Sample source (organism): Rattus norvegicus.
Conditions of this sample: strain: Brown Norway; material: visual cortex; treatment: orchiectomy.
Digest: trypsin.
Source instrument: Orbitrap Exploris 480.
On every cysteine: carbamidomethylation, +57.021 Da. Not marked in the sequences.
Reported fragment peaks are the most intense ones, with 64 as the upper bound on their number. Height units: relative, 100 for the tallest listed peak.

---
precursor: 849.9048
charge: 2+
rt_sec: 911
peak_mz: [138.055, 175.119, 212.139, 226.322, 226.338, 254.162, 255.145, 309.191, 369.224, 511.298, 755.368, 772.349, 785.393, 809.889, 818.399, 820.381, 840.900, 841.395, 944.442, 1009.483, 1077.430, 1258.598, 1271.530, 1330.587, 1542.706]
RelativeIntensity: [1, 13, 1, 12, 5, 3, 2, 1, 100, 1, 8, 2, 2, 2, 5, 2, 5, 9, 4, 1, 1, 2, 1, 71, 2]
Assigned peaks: 175.12 -> y1 +R | 369.22 -> y3 +PP | 944.44 -> y10 | 1542.71 -> y15 | 254.16 -> b2 +RP | 511.30 -> b4 +KE | 755.37 -> b6 +ED | 1330.59 -> b13 | 255.15 -> y2-NH3 | 840.90 -> precursor-H2O^2+ | 841.40 -> precursor-NH3^2+
Putative IDs:
1) RPKEEDSSAGTGDPPR (confidence 0.90)
Modifications: none
Chemical formula: C68H111N23O28
Monoisotopic mass: 1697.7969 Da
Precursor mass error: -1.1 ppm
Matched intensity: 84%
Protein match: Ubiquitin carboxyl-terminal hydrolase (Usp5, A6ILL7)
Position in protein: 78-93
Protein's organism: Rattus norvegicus
Observed mass: 1697.795 Da
Stretches of unproven order: K3-E4, E5-D6, S7-D13